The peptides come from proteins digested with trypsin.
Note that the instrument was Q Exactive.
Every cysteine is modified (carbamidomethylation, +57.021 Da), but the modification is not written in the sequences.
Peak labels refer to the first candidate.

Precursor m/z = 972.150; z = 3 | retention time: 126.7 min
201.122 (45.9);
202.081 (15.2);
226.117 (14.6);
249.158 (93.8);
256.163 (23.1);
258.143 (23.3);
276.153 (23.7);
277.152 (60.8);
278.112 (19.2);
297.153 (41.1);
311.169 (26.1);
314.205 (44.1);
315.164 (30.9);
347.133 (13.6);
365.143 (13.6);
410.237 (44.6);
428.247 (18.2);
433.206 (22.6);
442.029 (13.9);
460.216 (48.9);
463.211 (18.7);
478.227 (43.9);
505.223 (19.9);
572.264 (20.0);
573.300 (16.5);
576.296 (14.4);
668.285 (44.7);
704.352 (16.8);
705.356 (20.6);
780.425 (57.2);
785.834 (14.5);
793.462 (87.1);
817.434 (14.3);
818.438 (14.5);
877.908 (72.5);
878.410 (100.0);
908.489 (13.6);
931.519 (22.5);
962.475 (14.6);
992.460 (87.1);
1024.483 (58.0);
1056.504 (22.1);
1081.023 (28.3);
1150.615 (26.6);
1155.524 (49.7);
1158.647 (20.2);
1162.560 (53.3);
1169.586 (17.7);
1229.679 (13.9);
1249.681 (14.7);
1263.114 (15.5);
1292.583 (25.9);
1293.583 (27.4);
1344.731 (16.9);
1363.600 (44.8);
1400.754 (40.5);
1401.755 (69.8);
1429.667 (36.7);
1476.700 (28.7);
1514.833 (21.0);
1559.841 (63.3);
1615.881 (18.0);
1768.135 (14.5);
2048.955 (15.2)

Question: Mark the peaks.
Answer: y2 +EK (276.153) | y4 +ND (505.223) | y5 +Y (668.285) | y8 +PQV (992.460) | y9 +Y (1155.524) | y10 +H (1292.583) | y12 +IA (1476.700) | y18 2+ (1024.483) | y19 2+ +I (1081.023) | y20 2+ +Y (1162.560) | b2 +IY (277.152) | b4 +NS (478.227) | y2-H2O (258.143) | b4-H2O (460.216) | b5-H2O (573.300) | a2 (249.158) | int NSI-H2O (297.153) | int NSI (315.164) | int YNS-H2O (347.133) | int YNS (365.143) | y10 M+1 (1293.583)

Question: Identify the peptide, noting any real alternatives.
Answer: IYNSIYIGSQDALIAHYPQVYNDEK - firm

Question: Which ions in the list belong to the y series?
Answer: y2, y4, y5, y8, y9, y10, y12, y18, y19 and y20.